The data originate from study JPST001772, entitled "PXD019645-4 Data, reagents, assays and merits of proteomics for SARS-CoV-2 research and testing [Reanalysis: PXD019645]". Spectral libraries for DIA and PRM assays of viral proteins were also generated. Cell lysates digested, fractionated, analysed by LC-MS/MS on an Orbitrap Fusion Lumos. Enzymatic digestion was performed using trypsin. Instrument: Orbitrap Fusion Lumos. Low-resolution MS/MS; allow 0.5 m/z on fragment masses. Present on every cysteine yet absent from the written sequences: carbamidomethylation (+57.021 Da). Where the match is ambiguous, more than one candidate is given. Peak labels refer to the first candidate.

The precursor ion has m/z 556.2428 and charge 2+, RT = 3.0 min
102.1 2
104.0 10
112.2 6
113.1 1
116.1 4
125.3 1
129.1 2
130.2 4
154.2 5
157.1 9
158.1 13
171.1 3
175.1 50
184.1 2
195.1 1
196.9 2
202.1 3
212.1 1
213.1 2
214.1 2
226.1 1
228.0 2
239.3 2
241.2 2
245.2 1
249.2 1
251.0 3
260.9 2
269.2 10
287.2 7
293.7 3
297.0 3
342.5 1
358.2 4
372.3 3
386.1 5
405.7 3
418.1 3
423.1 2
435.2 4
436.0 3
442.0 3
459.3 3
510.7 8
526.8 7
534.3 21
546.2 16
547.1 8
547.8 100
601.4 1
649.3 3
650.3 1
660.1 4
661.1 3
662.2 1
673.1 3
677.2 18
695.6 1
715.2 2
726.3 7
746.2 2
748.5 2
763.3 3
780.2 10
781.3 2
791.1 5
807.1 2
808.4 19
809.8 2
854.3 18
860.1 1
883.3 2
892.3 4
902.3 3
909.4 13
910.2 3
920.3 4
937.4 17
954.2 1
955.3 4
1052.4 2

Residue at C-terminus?
That is arginine (R).

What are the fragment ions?
175.1: y1; 808.4: b6; 677.2: b5; 854.3: y6; 937.4: b7; 546.2: b4; 158.1: y1-NH3; 909.4: a7; 780.2: a6; 104.0: immonium M; 157.1: y1-H2O; 547.1: b4 13C; 726.3: y5; 287.2: y2-NH3; 386.1: b3; 955.3: y7; 435.2: y3; 920.3: b7-NH3; 358.2: a3; 649.3: a5; 418.1: y3-NH3; 129.1: a1

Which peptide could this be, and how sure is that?
RTQCMMER
Match probability: 0.99

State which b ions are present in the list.
b3, b4, b5, b6 and b7.

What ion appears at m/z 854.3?
The ion y6 accounts for m/z 854.3: the last 6 residues (QCMMER), charge 1+.